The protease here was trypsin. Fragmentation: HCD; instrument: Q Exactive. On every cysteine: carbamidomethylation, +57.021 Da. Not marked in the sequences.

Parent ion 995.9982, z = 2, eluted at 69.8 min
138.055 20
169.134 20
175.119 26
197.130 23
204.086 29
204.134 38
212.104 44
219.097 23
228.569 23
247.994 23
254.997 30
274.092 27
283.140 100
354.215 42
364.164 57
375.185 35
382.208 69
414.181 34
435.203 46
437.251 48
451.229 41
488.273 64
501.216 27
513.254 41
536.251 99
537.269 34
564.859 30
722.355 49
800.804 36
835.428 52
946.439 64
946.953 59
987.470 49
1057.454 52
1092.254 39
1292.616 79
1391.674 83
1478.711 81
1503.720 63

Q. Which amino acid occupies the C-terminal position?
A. Lysine, symbol K.

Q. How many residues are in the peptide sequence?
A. Its length is 19 residues.

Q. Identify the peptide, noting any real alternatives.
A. VPNAMSVNDEVLSVTACGK
Chance of being right: 0.90

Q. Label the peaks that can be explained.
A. a2 (169.13), b2 (197.13), y2 (204.13), internal PN (212.10), internal PNA (283.14), a4 (354.22), y3 (364.16), b4 (382.21), internal PNAM (414.18), y4 (435.20), internal PNAMS (501.22), b5 (513.25), y5 (536.25), y7 (722.36), y8 (835.43), y18(2+) (946.44), parent-NH3(2+) (987.47), b10 (1057.45), y12 (1292.62), y13 (1391.67), y14 (1478.71)

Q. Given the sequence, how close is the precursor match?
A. +16.0 ppm, based on a calculated m/z of 995.9823.

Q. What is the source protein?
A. Murinoglobulin-1 (Mug1, P28665), residues 235 to 253.

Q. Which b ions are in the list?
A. b2, b4, b5 and b10.

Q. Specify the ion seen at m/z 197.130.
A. m/z 197.130 = b2; the first 2 residues (VP), charge 1+.